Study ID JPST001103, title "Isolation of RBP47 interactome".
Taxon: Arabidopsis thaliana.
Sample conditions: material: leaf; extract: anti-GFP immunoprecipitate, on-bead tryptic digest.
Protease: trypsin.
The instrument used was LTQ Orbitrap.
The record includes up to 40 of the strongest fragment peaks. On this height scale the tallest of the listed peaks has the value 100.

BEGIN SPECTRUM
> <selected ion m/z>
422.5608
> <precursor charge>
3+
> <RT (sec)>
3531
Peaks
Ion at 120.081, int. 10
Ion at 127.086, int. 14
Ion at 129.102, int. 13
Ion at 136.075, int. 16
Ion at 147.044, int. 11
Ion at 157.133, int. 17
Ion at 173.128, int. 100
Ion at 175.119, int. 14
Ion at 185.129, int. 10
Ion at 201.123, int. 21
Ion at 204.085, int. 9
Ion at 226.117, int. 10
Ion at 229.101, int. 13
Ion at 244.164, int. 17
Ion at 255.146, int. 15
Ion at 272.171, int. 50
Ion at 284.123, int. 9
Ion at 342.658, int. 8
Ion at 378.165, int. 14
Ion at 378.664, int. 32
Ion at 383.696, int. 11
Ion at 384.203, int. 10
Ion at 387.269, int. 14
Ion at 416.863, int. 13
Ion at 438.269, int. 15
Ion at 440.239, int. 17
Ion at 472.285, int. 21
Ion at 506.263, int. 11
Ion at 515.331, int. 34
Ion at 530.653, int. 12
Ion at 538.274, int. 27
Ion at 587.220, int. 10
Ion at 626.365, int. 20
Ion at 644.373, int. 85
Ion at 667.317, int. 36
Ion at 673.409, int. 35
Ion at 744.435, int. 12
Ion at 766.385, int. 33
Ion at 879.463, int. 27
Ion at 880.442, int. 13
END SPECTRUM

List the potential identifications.
LAAMLVEHEPR
Estimated probability: 99%

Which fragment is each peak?
175.119 y(1); 272.171 y(2); 538.274 y(4); 667.317 y(5); 766.385 y(6); 383.696 y(6)²⁺; 879.463 y(7); 440.239 y(7)²⁺; 185.129 b(2); 255.146 y(2)-NH3; 157.133 a(2)

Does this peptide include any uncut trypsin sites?
No.

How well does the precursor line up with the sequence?
The theoretical m/z is 422.5605, which gives an error of +0.6 ppm.

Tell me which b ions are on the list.
b2.